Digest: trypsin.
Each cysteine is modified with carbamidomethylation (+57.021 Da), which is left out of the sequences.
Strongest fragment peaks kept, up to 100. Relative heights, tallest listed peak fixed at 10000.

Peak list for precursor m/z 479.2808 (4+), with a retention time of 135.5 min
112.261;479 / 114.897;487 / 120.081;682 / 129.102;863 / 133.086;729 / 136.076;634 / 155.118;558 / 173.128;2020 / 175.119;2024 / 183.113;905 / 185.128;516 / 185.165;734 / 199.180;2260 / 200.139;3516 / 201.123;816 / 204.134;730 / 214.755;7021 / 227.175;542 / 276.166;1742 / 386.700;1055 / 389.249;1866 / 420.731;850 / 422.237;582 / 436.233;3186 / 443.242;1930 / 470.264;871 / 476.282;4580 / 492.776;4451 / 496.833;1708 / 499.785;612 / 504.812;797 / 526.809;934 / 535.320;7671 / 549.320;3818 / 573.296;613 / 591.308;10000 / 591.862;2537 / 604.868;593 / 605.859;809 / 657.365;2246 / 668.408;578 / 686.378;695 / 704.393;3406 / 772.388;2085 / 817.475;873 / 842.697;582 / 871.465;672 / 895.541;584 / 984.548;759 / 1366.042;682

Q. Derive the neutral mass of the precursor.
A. Result 1913.094 Da; calc: (m/z − 1.00728) × 4.

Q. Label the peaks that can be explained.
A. 175.12: y1+; 276.17: y2+; 389.25: y3+; 476.28: y4+; 591.31: y5+; 704.39: y6+; 817.48: y7+; 657.37: b6+; 772.39: b7+; 386.70: b7++; 871.47: b8+; 436.23: b8++; 984.55: b9+; 492.78: b9++; 549.32: b10++; 605.86: b11++; 573.30: y5-H2O+; 686.38: y6-H2O+; 120.08: b2-NH3++; 173.13: int SI-CO; 183.11: int SI-H2O; 199.18: int II-CO; 201.12: int SI; 227.18: int II

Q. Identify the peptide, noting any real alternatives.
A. RVESGKDVIILLDSITR (confidence 99%)

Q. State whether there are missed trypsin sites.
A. Yes: after R1 and K6 (2 in all).